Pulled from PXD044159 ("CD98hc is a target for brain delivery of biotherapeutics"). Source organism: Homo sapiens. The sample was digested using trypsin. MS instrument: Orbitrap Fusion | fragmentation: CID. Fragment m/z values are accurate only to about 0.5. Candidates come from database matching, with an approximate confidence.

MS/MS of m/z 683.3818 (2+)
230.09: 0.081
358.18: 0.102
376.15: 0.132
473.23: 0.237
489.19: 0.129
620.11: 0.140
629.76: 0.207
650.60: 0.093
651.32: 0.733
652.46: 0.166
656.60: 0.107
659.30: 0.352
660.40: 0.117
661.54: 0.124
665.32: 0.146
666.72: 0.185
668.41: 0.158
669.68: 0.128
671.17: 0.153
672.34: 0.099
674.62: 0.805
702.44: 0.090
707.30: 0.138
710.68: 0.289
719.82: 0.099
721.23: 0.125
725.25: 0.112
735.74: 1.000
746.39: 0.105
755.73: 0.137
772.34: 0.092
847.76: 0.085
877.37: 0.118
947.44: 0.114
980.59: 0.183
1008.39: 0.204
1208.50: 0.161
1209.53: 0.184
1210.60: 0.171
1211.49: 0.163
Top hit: (+229.16)-QMMSPVSK(+229.16) - strong
Modified residues: a TMT 6/10/11-plex tag on the N-terminus and a TMT 6/10/11-plex tag on K8
Formula: C53[13C]8H106N12[15N]2O16S2
Calculated mass: 1364.7562 Da
Precursor mass error: -5.2 ppm
Share of listed intensity explained: 29%
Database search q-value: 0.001
Protein: Angiomotin-like protein 1 (AMOTL1, Q8IY63)
Protein positions: 319-326
Taxon: Homo sapiens
Explained peaks:
230.09: 0.081 "n/a"
358.18: 0.102 "b1 or y1-H2O"
376.15: 0.132 "y1"
473.23: 0.237 "n/a"
489.19: 0.129 "b2"
620.11: 0.140 "b3"
629.76: 0.207 "n/a"
650.60: 0.093 "n/a"
651.32: 0.733 "n/a"
652.46: 0.166 "n/a"
656.60: 0.107 "n/a"
659.30: 0.352 "y4"
660.40: 0.117 "y4 iso1"
661.54: 0.124 "n/a"
665.32: 0.146 "n/a"
666.72: 0.185 "n/a"
668.41: 0.158 "n/a"
669.68: 0.128 "n/a"
671.17: 0.153 "n/a"
672.34: 0.099 "n/a"
674.62: 0.805 "parent-H2O 2+"
702.44: 0.090 "n/a"
707.30: 0.138 "b4"
710.68: 0.289 "n/a"
719.82: 0.099 "n/a"
721.23: 0.125 "n/a"
725.25: 0.112 "n/a"
735.74: 1.000 "n/a"
746.39: 0.105 "y5"
755.73: 0.137 "n/a"
772.34: 0.092 "n/a"
847.76: 0.085 "n/a"
877.37: 0.118 "y6"
947.44: 0.114 "n/a"
980.59: 0.183 "n/a"
1008.39: 0.204 "y7"
1208.50: 0.161 "n/a"
1209.53: 0.184 "n/a"
1210.60: 0.171 "n/a"
1211.49: 0.163 "n/a"